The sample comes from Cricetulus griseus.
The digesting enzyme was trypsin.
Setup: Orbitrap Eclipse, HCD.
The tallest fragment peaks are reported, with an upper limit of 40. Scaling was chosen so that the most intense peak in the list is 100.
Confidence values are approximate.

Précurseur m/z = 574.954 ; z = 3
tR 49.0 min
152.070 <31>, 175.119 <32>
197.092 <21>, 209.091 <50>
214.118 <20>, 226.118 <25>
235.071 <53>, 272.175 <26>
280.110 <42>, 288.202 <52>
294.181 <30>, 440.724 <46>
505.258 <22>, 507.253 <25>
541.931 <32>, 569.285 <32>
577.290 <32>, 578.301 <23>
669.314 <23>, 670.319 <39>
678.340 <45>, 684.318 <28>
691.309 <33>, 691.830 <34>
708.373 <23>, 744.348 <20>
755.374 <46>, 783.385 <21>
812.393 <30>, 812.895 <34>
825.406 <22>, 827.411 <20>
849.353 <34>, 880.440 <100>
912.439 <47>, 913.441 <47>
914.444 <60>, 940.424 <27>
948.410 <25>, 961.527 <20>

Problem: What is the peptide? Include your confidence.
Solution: {"VNKDEEKPVQMMFK": "99%"}

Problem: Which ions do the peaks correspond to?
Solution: {"197.092": "b2-NH3", "214.118": "b2", "294.181": "y2", "440.724": "y7++", "541.931": "y13+++", "684.318": "y5", "755.374": "y12++", "783.385": "y6", "812.393": "y13++", "812.895": "y13++ 13C", "825.406": "b7-H2O", "880.440": "y7"}